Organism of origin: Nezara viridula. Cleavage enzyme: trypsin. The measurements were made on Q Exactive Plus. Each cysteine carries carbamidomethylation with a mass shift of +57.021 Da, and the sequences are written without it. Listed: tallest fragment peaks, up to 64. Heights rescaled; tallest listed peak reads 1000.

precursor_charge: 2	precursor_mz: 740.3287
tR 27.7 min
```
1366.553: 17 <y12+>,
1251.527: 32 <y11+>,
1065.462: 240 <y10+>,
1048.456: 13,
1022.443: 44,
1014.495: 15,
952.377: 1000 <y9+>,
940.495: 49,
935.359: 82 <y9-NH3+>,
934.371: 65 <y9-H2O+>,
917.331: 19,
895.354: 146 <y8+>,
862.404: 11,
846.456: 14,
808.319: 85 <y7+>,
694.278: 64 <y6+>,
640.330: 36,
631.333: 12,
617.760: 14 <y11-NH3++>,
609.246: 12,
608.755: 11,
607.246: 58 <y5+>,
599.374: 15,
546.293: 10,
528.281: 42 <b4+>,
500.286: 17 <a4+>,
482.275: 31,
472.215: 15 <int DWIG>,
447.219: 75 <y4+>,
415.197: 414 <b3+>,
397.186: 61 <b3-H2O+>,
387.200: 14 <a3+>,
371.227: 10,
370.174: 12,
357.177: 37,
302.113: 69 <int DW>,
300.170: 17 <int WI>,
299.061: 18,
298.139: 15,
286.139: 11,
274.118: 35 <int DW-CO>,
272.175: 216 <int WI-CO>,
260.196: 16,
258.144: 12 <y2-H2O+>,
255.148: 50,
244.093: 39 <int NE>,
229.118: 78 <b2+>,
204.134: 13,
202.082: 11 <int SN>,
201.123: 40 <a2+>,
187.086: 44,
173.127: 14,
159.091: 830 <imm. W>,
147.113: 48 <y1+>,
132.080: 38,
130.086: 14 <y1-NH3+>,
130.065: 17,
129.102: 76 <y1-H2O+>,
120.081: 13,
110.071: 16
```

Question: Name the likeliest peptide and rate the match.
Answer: LDWIGSNSCGNEK (0.99)

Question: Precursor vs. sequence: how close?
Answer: Theoretical m/z = 740.3303, thus error = -2.1 ppm.